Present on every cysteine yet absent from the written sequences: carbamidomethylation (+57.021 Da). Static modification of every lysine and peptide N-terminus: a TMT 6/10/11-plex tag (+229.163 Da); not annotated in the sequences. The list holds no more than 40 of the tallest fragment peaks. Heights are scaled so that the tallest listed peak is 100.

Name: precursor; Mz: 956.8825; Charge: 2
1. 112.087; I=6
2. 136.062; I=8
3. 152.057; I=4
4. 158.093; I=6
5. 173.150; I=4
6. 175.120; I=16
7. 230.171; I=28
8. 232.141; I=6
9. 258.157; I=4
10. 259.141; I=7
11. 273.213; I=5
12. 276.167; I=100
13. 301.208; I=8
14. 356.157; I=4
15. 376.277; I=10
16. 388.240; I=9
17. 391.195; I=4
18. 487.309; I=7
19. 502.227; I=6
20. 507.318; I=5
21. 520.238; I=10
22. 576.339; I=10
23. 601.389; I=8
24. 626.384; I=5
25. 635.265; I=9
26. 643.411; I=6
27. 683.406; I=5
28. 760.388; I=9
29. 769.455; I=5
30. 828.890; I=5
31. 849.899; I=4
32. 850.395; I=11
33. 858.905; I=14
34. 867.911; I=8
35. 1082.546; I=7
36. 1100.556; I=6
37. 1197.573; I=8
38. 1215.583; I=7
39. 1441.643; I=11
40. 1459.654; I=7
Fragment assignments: y1 +R 175.120 | y2 +T 276.167 | y3 +D 391.195 | y4 +E 520.238 | y5 +D 635.265 | b1 +A 301.208 | b2 +S 388.240 | b3 +V 487.309 | b4 +R 643.411 | y1-NH3 158.093 | y2-H2O 258.157 | y2-NH3 259.141 | y4-H2O 502.227 | b4-NH3 626.384 | b5-NH3 683.406 | b6-H3PO4 769.455 | a1 273.213 | immonium R-NH3 112.087 | cleaved tag 230.171
Candidate peptides:
- ASVRGS(ph)S(ph)EDDEDTR 98%
PTMs: phosphorylation on S6 and phosphorylation on S7
Chemical formula: C65[13C]4H116N21[15N]O37P2
Calculated monoisotopic mass: 1911.7452 Da
Share of listed intensity explained: 61%
Bond coverage: 9 of 13
Measured neutral mass: 1911.750 Da
Residues the ladder does not order: G5-D9

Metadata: Biological source: Mus musculus. Experimental condition: strain: C57BL/6J; material: pancreatic islets.